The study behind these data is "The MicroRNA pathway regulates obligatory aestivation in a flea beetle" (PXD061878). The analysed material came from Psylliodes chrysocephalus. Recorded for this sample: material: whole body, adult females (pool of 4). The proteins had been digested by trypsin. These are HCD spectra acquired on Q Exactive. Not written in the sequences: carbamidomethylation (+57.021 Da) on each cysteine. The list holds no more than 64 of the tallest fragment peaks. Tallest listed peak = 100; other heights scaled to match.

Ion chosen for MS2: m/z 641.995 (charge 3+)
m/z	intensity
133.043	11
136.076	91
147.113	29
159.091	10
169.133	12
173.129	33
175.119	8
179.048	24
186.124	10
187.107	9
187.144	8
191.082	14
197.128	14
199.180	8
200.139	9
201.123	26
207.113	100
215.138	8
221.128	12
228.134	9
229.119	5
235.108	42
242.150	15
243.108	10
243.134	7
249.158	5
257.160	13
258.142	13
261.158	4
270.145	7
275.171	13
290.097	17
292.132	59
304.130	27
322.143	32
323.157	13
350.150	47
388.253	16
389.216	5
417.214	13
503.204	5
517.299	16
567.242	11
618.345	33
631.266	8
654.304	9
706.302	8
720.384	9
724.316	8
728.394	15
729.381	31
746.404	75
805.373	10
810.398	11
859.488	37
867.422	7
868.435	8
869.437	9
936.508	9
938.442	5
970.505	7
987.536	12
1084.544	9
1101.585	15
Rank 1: AYSISSDVNQIQTEIQK (0.99)
Modifications: none; Formula: C82H134N22O31; Calculated monoisotopic mass: 1922.9585 Da; Intensity explained: 64%; Backbone bonds with an ion: 11 of 16; From protein: Peptidase C1A papain C-terminal domain-containing protein (PSYICH_LOCUS7939, A0A9P0G9G2); Residues: 232-248; Protein's organism: Psylliodes chrysocephalus
Fragment ions: 147.113 = y1+; 275.171 = y2+; 388.253 = y3+; 517.299 = y4+; 618.345 = y5+; 746.404 = y6+; 859.488 = y7+; 1101.585 = y9+; 235.108 = b2+; 322.143 = b3+; 724.316 = b7+; 257.160 = y2-H2O+; 258.142 = y2-NH3+; 728.394 = y6-H2O+; 729.381 = y6-NH3+; 304.130 = b3-H2O+; 417.214 = b4-H2O+; 706.302 = b7-H2O+; 805.373 = b8-H2O+; 207.113 = a2+; 173.129 = internal-SI-CO; 201.123 = internal-SI; 215.138 = internal-EI-CO; 242.150 = internal-QI; 243.108 = internal-NQ; 243.134 = internal-EI; 290.097 = internal-SSD; 136.076 = Imm-Y